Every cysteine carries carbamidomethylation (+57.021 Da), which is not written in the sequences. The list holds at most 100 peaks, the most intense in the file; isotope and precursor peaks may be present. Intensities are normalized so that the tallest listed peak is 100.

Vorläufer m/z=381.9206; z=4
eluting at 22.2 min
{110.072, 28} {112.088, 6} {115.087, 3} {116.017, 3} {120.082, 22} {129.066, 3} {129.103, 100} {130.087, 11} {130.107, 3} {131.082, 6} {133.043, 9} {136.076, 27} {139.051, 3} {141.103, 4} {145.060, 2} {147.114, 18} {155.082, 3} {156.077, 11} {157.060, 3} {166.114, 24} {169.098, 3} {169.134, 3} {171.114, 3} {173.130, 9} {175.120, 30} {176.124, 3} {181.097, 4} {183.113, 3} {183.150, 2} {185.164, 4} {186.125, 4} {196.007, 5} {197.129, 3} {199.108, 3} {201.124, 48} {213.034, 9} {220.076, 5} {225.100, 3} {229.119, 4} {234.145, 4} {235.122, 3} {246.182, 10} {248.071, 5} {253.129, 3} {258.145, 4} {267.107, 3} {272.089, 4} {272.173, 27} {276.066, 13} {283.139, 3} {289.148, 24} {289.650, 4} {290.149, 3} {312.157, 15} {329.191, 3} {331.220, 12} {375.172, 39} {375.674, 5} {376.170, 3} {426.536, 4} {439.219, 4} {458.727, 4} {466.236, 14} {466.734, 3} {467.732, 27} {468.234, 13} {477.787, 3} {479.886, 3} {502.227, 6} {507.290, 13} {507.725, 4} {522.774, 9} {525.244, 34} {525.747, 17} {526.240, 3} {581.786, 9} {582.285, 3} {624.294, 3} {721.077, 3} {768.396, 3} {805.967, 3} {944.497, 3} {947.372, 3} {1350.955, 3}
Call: SCDLDGKGDMDRR - 99%
Modifications: only the fixed ones
Molecular formula: C57H97N21O24S2
Calculated monoisotopic mass: 1523.6457 Da
Backbone bonds with an ion: 10 of 12
Source protein: Kazal-like domain-containing protein (NEMVEDRAFT_v1g215469, A7SPL6)
Residues: 198-210
Species: Nematostella vectensis
Peak labels: 375.172 y6++ | 525.244 y9++ | 175.120 y1 | 467.732 y8++ | 166.114 y2++ | 289.148 y4++ | 525.747 y9++ M+1 | 312.157 y8+++ | 468.234 y8++ M+1 | 331.220 y2 | 133.043 C(cam) immonium | 581.786 y10++ | 112.088 R-NH3 immonium | 248.071 b2 | 220.076 a2 | 375.674 y6++ M+1 | 289.650 y4++ M+1 | 426.536 y11+++ | 439.219 y7++ | 458.727 y8-H2O++ | 290.149 y4++ M+2 | 582.285 y10++ M+1 | 479.886 y12+++ | 176.124 y1 M+1

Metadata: Sample origin: Nematostella vectensis. Experimental condition: material: whole polyps (3 females pooled); strain: North Carolina population; treatment: control (20 °C, normal conditions). The digestion used trypsin. The instrument was Q Exactive, and the fragmentation method was HCD.